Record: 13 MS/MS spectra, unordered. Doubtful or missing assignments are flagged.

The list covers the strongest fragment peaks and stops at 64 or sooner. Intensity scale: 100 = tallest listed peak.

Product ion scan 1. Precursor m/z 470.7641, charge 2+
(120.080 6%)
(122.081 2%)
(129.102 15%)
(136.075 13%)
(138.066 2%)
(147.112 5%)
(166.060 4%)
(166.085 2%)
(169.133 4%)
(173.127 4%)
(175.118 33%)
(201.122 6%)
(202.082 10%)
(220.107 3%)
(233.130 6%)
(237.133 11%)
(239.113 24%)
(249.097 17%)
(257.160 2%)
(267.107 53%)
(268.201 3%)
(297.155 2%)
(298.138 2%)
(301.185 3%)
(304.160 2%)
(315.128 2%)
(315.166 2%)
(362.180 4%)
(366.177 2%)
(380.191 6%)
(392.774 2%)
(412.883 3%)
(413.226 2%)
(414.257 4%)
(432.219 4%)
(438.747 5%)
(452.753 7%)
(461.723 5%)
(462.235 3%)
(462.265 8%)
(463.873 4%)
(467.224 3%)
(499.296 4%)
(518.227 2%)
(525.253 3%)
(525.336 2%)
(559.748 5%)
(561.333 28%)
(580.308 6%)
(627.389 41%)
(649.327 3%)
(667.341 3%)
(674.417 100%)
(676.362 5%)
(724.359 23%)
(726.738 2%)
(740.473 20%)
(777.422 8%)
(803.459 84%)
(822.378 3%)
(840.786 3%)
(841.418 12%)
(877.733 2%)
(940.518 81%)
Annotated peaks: 175.118 y1 +R | 462.265 y4 +TSV | 561.333 y5 +V | 674.417 y6 +I | 803.459 y7 +E | 267.107 b2 +HE | 380.191 b3 +I | 580.308 b5 +VT | 667.341 b6 +S | 257.160 y2-NH3 | 249.097 b2-H2O | 362.180 b3-H2O | 649.327 b6-H2O | 239.113 a2 | 940.518 p | 173.127 internal VT-CO | 201.122 internal VT
Proposed peptide: HEIVTSVR
Certainty: secure, 99%

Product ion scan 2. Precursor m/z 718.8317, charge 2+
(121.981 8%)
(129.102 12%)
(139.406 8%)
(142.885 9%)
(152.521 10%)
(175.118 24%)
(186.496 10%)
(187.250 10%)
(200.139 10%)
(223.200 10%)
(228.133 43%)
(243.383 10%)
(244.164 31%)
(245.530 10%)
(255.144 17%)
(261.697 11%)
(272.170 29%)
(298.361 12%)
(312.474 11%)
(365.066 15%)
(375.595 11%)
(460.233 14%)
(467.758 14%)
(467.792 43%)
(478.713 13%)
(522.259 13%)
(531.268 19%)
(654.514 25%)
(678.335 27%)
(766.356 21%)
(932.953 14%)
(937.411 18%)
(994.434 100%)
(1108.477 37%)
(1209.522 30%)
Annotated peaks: 175.118 y1 +R | 272.170 y2 +P | 460.233 y4 +GM | 531.268 y5 +A | 678.335 y6 +F | 937.411 y9 +GSD | 994.434 y10 +G | 1108.477 y11 +N | 1209.522 y12 +T | 228.133 b2 +IN | 255.144 y2-NH3 | 200.139 a2
Proposed peptide: INTNGGSDFAGMPR
Certainty: secure, 99%

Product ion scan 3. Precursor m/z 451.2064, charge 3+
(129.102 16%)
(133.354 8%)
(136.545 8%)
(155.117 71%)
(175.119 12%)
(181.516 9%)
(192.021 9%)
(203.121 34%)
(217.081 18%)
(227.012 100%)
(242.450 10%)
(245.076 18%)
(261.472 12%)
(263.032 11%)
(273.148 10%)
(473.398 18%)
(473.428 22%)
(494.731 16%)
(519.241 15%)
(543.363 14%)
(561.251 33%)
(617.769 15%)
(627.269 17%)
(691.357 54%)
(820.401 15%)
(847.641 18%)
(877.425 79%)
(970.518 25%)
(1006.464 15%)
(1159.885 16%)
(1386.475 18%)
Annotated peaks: 691.357 y6 | 820.401 y7 +E | 877.425 y8 +G | 1006.464 y9 +E | 561.251 y10^2 +D | 129.102 y1-H2O | 273.148 y5-NH3^2 | 494.731 y9-H2O^2 | 617.769 y11-H2O^2 | 203.121 a2
Proposed peptide: VMDEGEEGTEKK
Certainty: probable, 90%

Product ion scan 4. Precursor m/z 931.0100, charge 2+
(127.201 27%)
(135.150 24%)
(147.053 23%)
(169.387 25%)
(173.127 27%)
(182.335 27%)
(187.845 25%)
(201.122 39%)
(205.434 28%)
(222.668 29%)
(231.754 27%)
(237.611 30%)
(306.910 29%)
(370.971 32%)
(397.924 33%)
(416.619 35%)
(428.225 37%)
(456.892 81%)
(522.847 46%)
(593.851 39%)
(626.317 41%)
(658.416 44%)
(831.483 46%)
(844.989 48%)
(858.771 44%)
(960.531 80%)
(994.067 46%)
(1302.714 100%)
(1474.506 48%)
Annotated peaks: 831.483 y8 | 960.531 y9 +E | 1302.714 y12 +TQL | 201.122 b2 +SL | 173.127 a2
Proposed peptide: SLMNLTQLELNSLSVAK
Certainty: probable, 90%

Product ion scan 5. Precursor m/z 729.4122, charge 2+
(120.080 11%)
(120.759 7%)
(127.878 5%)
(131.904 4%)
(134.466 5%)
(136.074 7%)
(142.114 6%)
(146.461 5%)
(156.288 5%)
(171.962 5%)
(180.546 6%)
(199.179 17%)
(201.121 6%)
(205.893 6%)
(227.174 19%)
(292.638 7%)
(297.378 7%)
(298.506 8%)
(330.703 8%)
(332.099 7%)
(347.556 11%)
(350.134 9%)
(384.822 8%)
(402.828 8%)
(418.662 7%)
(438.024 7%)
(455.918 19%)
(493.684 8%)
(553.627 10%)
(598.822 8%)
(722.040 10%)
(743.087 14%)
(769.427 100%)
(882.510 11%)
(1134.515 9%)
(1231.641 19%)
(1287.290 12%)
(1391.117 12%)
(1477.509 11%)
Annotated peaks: 769.427 y6 | 882.510 y7 +L | 1231.641 y10 +FSD | 227.174 b2 +IL | 199.179 a2 | 350.134 internal FSD | 120.080 immonium F
Proposed peptide: ILFSDLPPLWTR
Certainty: probable, 90%

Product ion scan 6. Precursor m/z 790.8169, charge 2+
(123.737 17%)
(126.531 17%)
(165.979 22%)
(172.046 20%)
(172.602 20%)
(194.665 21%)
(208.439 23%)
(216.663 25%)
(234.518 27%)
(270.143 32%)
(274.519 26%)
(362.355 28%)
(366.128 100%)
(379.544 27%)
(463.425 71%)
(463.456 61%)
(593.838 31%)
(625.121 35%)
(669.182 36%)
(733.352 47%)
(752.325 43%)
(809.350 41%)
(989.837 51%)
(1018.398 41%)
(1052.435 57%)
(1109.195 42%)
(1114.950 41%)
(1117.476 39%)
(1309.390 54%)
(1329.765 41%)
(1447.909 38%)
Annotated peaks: 752.325 y8 | 809.350 y9 +G | 1052.435 y11 +EN | 366.128 b3 +SYD
Proposed peptide: SYDYENGGGGGSDFR
Certainty: probable, 90%

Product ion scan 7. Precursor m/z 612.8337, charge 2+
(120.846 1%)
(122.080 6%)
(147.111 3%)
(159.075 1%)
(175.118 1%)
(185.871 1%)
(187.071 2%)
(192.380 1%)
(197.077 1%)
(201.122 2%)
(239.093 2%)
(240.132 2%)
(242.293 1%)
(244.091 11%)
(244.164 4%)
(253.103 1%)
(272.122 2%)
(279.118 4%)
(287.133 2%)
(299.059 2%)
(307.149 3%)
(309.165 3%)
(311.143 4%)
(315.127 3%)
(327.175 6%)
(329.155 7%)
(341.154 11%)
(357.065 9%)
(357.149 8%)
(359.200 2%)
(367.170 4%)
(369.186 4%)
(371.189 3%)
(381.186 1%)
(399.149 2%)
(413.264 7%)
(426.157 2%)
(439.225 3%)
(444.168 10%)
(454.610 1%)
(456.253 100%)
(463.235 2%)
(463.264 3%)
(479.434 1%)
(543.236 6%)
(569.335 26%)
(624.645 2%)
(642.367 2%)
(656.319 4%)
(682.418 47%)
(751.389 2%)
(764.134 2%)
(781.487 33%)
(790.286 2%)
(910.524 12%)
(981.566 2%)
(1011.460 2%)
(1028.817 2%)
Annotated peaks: 175.118 y1 +R | 359.200 y3 +PS | 456.253 y4 +P | 569.335 y5 +L | 682.418 y6 +L | 781.487 y7 +V | 910.524 y8 +E | 981.566 y9 +A | 244.091 b3 +GDA | 315.127 b4 +A | 444.168 b5 +E | 543.236 b6 +V | 656.319 b7 +L | 439.225 y4-NH3 | 426.157 b5-H2O | 751.389 b8-H2O | 287.133 a4 | 159.075 internal DA-CO | 187.071 internal DA | 272.122 internal AAE | 371.189 internal AAEV
Proposed peptide: GDAAEVLLPPSR
Certainty: secure, 99%

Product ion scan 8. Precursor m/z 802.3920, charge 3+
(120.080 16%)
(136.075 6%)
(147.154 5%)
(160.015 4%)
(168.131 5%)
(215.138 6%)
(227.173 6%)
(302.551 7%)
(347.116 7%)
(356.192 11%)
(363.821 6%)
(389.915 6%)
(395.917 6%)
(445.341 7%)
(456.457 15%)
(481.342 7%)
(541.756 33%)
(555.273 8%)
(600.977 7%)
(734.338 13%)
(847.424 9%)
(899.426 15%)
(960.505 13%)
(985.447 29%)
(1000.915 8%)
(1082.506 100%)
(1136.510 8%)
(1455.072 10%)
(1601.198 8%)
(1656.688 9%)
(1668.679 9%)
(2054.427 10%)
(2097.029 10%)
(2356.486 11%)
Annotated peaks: 555.273 y5 | 985.447 y11 | 1082.506 y12 +P | 541.756 y12^2 | 347.116 b4 | 227.173 internal LL | 356.192 internal LNGA | 120.080 immonium F | 136.075 immonium Y
Proposed peptide: SSGDLLLNGAFFTPSGGAASSSYAK
Certainty: uncertain, 60%

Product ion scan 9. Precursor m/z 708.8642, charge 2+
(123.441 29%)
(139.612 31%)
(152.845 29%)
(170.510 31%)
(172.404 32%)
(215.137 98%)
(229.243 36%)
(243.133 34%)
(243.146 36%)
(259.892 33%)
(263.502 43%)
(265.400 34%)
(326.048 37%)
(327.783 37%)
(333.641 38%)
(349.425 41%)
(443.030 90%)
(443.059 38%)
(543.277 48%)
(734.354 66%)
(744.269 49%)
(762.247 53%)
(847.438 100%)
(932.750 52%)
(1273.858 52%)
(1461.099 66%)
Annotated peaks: 734.354 y6 | 847.438 y7 +I | 243.133 b2 +EL | 543.277 y9-H2O^2 | 215.137 a2
Proposed peptide: ELAQQIEEETVK
Certainty: probable, 90%

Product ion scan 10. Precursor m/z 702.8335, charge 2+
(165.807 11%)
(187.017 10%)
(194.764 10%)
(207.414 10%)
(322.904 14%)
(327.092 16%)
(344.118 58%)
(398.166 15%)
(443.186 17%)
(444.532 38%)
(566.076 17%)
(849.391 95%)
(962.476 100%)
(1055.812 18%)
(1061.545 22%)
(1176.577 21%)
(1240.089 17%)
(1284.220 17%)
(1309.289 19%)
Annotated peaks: 849.391 y7 | 962.476 y8 +I | 1061.545 y9 +V | 1176.577 y10 +D | 344.118 b3 +NND | 443.186 b4 +V | 327.092 b3-NH3
Proposed peptide: NNDVISEEVTER
Certainty: probable, 90%

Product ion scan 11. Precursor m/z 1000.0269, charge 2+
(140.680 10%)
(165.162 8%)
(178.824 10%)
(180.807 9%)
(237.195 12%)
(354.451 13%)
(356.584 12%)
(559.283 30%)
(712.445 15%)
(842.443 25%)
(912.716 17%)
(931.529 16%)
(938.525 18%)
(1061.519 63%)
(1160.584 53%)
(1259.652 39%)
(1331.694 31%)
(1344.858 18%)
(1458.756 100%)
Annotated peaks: 559.283 y5 | 1061.519 y10 | 1160.584 y11 +V | 1259.652 y12 +V | 1458.756 y15 +GAA | 938.525 b10
Proposed peptide: IAENIGAAVVSTNSLPTDAR
Certainty: probable, 90%

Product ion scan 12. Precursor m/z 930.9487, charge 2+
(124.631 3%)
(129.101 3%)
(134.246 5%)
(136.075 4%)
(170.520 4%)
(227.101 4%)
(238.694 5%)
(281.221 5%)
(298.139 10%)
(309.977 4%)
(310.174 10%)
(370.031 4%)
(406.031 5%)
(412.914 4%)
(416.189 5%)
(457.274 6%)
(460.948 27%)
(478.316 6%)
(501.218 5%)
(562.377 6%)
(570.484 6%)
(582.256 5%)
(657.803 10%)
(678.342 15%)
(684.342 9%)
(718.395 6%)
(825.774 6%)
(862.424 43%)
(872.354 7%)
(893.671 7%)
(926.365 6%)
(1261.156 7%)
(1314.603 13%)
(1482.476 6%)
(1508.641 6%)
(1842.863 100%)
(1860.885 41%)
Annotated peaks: 310.174 y2 +YK | 678.342 y6 | 862.424 y8 +PS | 1314.603 y11 +HWE | 657.803 y11^2 | 684.342 b6 | 129.101 y1-H2O | 416.189 b4-H2O | 1860.885 p | 298.139 internal PEA | 136.075 immonium Y
Proposed peptide: QAYAIHWEPSPEAAYK
Certainty: probable, 90%

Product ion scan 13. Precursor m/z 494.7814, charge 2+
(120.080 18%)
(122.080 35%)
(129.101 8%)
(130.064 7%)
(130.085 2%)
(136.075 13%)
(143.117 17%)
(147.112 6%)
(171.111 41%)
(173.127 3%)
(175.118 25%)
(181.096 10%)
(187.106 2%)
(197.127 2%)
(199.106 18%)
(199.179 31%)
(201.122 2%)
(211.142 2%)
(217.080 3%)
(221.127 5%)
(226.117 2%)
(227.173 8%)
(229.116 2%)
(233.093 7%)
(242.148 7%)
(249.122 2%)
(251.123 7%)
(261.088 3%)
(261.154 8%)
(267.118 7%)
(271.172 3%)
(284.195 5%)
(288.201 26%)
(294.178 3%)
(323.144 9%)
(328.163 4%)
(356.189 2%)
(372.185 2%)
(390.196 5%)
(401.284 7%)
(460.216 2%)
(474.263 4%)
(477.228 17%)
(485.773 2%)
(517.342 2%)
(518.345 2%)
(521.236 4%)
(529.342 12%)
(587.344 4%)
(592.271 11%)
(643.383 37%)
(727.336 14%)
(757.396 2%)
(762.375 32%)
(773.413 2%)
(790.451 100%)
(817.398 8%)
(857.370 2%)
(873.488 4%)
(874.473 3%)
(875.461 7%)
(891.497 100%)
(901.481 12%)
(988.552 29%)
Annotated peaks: 175.118 y1 +R | 288.201 y2 +I | 401.284 y3 +L | 529.342 y4 +Q | 643.383 y5 +N | 790.451 y6 +F | 891.497 y7 +T | 199.106 b2 +PT | 460.216 b4 +FN | 271.172 y2-NH3 | 873.488 y7-H2O | 874.473 y7-NH3 | 181.096 b2-H2O | 328.163 b3-H2O | 171.111 a2 | 485.773 p-H2O^2 | 988.552 p | 199.179 internal LI-CO | 221.127 internal TF-CO | 227.173 internal LI | 242.148 internal QL | 249.122 internal TF | 356.189 internal NQL | 120.080 immonium F
Proposed peptide: PTFNQLIR
Certainty: secure, 99%

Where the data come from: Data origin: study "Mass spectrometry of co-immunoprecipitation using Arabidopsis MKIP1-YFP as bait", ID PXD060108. The material is from Arabidopsis thaliana. Digestion protease: trypsin. For these measurements the instrument was Q Exactive. Charge deconvolution was applied to those fragments whose charge was readable.